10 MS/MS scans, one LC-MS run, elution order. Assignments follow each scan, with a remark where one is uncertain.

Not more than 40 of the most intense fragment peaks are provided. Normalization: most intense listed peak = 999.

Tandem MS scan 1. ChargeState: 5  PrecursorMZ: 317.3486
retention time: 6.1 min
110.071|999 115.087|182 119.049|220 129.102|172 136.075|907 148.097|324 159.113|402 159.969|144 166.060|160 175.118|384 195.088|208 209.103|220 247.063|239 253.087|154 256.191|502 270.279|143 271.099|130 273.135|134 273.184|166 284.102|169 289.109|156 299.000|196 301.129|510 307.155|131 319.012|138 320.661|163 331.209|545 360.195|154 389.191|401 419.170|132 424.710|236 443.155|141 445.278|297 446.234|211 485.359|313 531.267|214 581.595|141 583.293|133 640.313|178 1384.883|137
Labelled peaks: 175.118: y1; 331.209: y3; 446.234: y4; 583.293: y5; 640.313: y6; 320.661: y6(2+); 389.191: y7(2+); 424.710: y8(2+); 307.155: y9(3+); 301.129: b2; 273.135: a2; 195.088: int HG; 209.103: int AH; 110.071: immonium H; 136.075: immonium Y
Candidates:
1. YHYEAAAHGHDGVR (confidence 99%)
Formula: C69H95N23O21
Monoisotopic mass: 1581.7073 Da
Error: -0.4 ppm
Bonds covered: 9 of 13

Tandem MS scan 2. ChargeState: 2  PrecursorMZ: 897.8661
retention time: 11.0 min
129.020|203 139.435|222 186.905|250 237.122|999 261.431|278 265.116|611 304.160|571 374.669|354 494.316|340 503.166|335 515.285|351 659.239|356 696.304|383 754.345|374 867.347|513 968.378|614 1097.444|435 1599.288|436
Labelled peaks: 304.160: y2; 867.347: y7; 265.116: b2; 237.122: a2
Candidates:
1. TYTDAM(ox)QTYNGNDER (confidence 60%)

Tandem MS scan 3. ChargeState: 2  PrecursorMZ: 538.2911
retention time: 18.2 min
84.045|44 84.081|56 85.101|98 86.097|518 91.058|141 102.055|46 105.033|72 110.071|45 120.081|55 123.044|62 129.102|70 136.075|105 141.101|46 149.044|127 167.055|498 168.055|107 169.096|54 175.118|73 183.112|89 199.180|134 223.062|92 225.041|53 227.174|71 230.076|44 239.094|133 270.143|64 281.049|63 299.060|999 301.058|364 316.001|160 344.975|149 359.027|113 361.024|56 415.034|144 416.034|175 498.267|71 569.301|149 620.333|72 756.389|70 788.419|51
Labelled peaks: 175.118: y1; 620.333: y5; 183.112: b2-H2O; 84.045: immonium E-H2O; 84.081: immonium K-NH3; 102.055: immonium E
Candidates:
1. TVPSAKETSR (confidence 60%)

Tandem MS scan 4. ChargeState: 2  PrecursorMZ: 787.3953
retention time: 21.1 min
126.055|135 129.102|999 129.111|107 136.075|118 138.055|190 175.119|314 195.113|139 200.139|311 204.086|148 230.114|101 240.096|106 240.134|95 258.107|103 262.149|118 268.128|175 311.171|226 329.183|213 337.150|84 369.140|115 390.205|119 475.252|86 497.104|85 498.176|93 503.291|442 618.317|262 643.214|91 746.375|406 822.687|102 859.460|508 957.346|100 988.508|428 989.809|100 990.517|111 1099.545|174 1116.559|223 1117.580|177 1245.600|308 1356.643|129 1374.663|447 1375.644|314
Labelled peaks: 175.119: y1; 262.149: y2; 390.205: y3; 503.291: y4; 618.317: y5; 746.375: y6; 859.460: y7; 988.508: y8; 1116.559: y9; 1245.600: y10; 200.139: b2; 329.183: b3; 1099.545: y9-NH3; 1356.643: y11-H2O; 311.171: b3-H2O; 230.114: int EQ-CO; 240.096: int EQ-H2O; 258.107: int EQ; 129.111: immonium R
Candidates:
1. AKEEQELQDIQSR (confidence 99%)
Formula: C64H108N20O26
Monoisotopic mass: 1572.7744 Da
Error: +1.1 ppm
Bonds covered: 11 of 12

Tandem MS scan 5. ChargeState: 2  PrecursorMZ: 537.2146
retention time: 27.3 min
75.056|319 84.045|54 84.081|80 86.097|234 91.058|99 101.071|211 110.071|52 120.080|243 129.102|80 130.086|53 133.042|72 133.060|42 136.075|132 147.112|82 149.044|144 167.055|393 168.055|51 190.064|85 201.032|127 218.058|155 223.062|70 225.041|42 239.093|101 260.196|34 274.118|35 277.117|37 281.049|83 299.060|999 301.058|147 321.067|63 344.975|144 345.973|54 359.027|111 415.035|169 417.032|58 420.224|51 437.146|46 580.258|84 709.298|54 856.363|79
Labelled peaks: 147.112: y1; 260.196: y2; 420.224: y3; 580.258: y4; 709.298: y5; 856.363: y6; 218.058: b2; 129.102: y1-H2O; 130.086: y1-NH3; 190.064: a2; 437.146: int C(cam)FE; 84.045: immonium E-H2O; 84.081: immonium K-NH3; 86.097: immonium L/I; 120.080: immonium F; 133.042: immonium C(cam)
Candidates:
1. GC(cam)FEC(cam)C(cam)IK (confidence 99%)
Formula: C43H68N12O14S3
Monoisotopic mass: 1072.4140 Da
Error: +0.6 ppm
Bonds covered: 6 of 7

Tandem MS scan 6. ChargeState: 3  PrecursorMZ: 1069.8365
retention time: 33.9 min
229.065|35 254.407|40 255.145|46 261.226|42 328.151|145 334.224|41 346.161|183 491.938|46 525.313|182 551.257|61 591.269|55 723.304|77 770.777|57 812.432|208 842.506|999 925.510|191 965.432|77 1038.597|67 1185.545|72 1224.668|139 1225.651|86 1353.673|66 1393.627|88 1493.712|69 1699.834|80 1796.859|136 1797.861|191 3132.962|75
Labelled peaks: 525.313: y5; 812.432: y8; 925.510: y9; 1038.597: y10; 1224.668: y12; 1699.834: y17; 1796.859: y18; 346.161: b3; 591.269: b11(2+); 328.151: b3-H2O; 1393.627: b13-H2O; 551.257: int PTSQH; 1797.861: y18 isotope
Candidates:
1. AHHPTSQHGDLETPSSGDEGEILSAEGPPVR (confidence 90%)
Formula: C134H207N41O51
Monoisotopic mass: 3206.4865 Da
Error: +0.4 ppm
Bonds covered: 9 of 30

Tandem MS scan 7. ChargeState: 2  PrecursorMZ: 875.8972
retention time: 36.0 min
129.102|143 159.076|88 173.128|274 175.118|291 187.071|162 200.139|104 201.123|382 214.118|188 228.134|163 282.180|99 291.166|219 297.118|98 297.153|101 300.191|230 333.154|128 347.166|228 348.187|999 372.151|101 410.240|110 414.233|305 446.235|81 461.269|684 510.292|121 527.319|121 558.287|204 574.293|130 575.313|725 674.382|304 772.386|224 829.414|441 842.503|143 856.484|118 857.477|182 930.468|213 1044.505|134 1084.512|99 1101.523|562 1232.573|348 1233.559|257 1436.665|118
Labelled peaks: 175.118: y1; 347.166: y3; 446.235: y4; 574.293: y6; 772.386: y8; 829.414: y9; 930.468: y10; 1044.505: y11; 1101.523: y12; 1232.573: y13; 1436.665: y15; 187.071: b2; 372.151: b4; 297.118: b3-H2O; 159.076: a2; 228.134: int GAV; 333.154: int QGF
Candidates:
1. GEQGFMGNTGPTGAVGDR (confidence 99%)
Formula: C71H111N23O27S
Monoisotopic mass: 1749.7740 Da
Error: +3.3 ppm
Bonds covered: 13 of 17

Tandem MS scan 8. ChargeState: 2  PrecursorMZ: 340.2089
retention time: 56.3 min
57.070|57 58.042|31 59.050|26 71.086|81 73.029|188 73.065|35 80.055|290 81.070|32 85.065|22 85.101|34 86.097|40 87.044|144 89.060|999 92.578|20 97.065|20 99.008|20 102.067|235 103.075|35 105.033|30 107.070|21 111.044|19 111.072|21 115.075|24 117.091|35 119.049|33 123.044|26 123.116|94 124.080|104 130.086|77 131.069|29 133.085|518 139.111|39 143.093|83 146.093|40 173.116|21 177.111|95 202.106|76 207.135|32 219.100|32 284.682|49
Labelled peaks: no assignments
Candidates: no peptide assigned

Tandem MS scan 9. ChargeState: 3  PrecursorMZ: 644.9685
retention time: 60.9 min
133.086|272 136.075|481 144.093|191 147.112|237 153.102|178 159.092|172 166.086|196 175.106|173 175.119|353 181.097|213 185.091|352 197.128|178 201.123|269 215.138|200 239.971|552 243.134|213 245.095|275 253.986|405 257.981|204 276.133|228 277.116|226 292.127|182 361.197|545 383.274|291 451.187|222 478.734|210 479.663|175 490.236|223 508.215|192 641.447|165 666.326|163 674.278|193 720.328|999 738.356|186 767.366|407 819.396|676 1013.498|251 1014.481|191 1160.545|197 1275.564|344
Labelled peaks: 175.119: y1; 361.197: y2; 490.236: y3; 720.328: y5; 819.396: y6; 478.734: y7(2+); 1160.545: y9; 1275.564: y10; 738.356: y12(2+); 197.128: b2; 674.278: int PM(ox)NTVD; 159.092: immonium W
Candidates:
1. VPM(ox)NTVDFGHVTEEWR (confidence 99%)
Formula: C85H125N23O27S
Monoisotopic mass: 1931.8836 Da
Error: +0.0 ppm
Bonds covered: 10 of 15

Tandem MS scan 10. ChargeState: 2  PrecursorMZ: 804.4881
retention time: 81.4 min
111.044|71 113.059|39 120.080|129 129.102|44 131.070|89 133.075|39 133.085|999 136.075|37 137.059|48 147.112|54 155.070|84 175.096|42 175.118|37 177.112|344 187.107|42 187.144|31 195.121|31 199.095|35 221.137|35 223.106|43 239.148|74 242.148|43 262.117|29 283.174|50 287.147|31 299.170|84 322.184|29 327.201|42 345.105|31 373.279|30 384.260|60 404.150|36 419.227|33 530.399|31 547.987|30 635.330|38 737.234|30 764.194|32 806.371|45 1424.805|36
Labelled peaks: no assignments
Candidates: no reliable match

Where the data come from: The sample originates from Homo sapiens. Extracellular vesicles were isolated from post-mortem prefrontal cortex of Alzheimer's disease patients and non-demented controls (pools of four donors each) and separated into enriched-small and enriched-large vesicle fractions. Two enzymatic brain dissociation protocols (papain versus collagenase) were compared for vesicle integrity, and label-free proteomics characterised disease- and size-specific protein content. Recorded for this sample: material: brain-derived extracellular vesicles (prefrontal cortex, post-mortem); clinical group: non-demented control; extract: enriched-small extracellular vesicles; brain dissociation enzyme: collagenase. Peptides were produced with trypsin as the protease. Instrument: Q Exactive; fragmentation: HCD.